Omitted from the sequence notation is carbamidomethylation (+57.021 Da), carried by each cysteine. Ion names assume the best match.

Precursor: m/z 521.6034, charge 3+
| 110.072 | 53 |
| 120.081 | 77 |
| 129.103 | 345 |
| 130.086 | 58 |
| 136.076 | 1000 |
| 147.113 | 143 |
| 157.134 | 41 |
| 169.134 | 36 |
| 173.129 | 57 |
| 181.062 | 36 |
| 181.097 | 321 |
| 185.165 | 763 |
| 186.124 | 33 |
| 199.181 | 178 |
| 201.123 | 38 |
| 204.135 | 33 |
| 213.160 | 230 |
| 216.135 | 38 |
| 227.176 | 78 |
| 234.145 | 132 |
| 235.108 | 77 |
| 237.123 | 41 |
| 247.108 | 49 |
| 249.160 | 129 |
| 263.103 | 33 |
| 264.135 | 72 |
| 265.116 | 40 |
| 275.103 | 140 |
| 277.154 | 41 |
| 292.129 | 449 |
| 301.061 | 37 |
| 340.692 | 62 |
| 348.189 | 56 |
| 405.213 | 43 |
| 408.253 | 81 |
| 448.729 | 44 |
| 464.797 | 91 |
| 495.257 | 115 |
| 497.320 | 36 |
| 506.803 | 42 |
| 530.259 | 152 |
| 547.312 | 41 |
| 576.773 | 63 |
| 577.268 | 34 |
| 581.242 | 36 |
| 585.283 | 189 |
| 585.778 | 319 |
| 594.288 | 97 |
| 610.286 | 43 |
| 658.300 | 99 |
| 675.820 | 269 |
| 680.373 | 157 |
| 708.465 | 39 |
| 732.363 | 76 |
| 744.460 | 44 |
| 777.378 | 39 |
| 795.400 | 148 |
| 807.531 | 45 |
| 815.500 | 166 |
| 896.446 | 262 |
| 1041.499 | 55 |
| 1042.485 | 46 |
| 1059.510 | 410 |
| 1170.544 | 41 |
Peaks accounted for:
147.11,y1
234.15,y2
348.19,y3
495.26,y4
680.37,y6
340.69,y6^2
795.40,y7
896.45,y8
448.73,y8^2
1059.51,y9
530.26,y9^2
594.29,y10^2
675.82,y11^2
732.36,y12^2
213.16,b2
129.10,y1-H2O
130.09,y1-NH3
216.14,y2-H2O
1041.50,y9-H2O
1042.49,y9-NH3
1170.54,y10-NH3
585.28,y10-H2O^2
585.78,y10-NH3^2
185.17,a2
186.12,int(GK)
237.12,int(YT-CO)
247.11,int(YT-H2O)
249.16,int(LY-CO)
264.14,int(YQ-CO)
265.12,int(YT)
277.15,int(LY)
292.13,int(YQ)
405.21,int(LYQ)
120.08,immonium F
136.08,immonium Y
Sequence: VLYQYTDGKFNSK - 99%
Mods: none
Formula: C72H107N17O22
Bonds covered: 11 of 12
Protein: Ras-related protein Rab-27A (RAB27A, P51159)
Location: 25-37

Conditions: Origin (species): Homo sapiens. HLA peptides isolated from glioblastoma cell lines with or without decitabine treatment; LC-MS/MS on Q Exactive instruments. Experimental condition: material: glioblastoma cell line cells. Which fragmentation method? HCD.